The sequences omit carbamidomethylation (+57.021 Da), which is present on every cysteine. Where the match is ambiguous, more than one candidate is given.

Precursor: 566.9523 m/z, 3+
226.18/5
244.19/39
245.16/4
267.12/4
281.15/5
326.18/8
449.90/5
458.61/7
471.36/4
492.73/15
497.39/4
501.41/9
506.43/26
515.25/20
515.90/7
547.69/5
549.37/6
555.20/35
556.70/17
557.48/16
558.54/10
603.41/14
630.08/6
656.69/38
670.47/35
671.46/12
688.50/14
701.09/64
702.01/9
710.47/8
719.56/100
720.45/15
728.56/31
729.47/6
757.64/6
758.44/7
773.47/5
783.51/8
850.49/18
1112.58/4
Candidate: ADKGEEGAGTLTPLDPK
Probability correct: 0.90
Lower-ranked matches: none
Modifications: none
Chemical formula: C72H119N19O28
Calculated mass: 1697.8472 Da
Share of listed intensity explained: 50%
Backbone bonds with an ion: 5 of 16
Protein: Chloroplast RNase J variant 1 (RNJ1, B2YFW5)
Protein positions: 881-897
Protein's organism: Chlamydomonas reinhardtii
Order not shown by the fragments: A1-E5, E6-A8, G9-T10, T12-D15, P16-K17
Fragment assignments:
- y2, 244.19
- y6, 670.47
- y7, 783.51
- y9^2, 471.36
- b5, 501.41
- b8, 758.44
- b11^2, 515.25
- b15^2, 728.56
- y2-H2O, 226.18
- b10-H2O^2, 449.90
- b11-H2O^2, 506.43
- b12-H2O, 1112.58
- b12-H2O^2, 556.70
- b15-H2O^2, 719.56
- y6 isotope, 671.46

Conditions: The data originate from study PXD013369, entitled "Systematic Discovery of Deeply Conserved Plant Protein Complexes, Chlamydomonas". Taxon: Chlamydomonas reinhardtii. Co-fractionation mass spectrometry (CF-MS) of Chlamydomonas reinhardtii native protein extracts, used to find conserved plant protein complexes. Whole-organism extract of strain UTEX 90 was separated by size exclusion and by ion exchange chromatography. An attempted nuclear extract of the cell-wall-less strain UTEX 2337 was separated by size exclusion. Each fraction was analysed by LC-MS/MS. Enzymatic digestion was performed using trypsin. Fragment tolerance: 0.5 m/z.